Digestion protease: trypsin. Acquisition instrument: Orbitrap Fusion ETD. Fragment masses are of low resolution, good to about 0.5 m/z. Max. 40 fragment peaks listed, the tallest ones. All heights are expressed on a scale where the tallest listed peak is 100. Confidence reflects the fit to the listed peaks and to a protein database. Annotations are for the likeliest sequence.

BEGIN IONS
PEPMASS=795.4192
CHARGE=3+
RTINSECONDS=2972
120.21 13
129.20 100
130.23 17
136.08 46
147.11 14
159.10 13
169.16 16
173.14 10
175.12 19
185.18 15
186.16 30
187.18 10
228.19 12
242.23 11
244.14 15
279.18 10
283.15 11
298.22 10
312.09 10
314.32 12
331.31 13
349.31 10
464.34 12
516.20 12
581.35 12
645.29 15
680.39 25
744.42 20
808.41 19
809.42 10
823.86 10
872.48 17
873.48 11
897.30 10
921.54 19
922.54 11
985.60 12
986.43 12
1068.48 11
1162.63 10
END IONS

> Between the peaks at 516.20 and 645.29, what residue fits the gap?
The two peaks differ by 129.09; this matches glutamate (E), residue mass 129.04.

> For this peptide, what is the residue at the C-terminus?
The residue is arginine (R).

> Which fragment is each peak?
175.12: y1 +R | 312.09: y2 +H | 516.20: y4 +GM(+15.99) | 645.29: y5 +E | 744.42: y6 +V | 872.48: y7 +K | 985.60: y8 +L | 823.86: y14++ | 897.30: y15++ +F | 186.16: b2 +GK | 349.31: b3 +Y | 464.34: b4 +D | 169.16: b2-NH3 | 1068.48: b9-H2O | 120.21: imm F | 136.08: imm Y | 873.48: y7 isotope

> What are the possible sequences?
GKYDQFYALSLILKVEGM(+15.99)HR
Probability correct: 0.99

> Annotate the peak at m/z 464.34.
m/z 464.34 represents b4, namely the first 4 residues (GKYD), charge 1+.

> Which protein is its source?
Susd and RagB outer membrane lipoprotein (BB050_03030, A0AAC9GIZ0, Flavobacterium anhuiense), residues 128 to 147.

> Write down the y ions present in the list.
y1, y2, y4, y5, y6, y7, y8, y14 and y15.

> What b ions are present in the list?
b2, b3 and b4.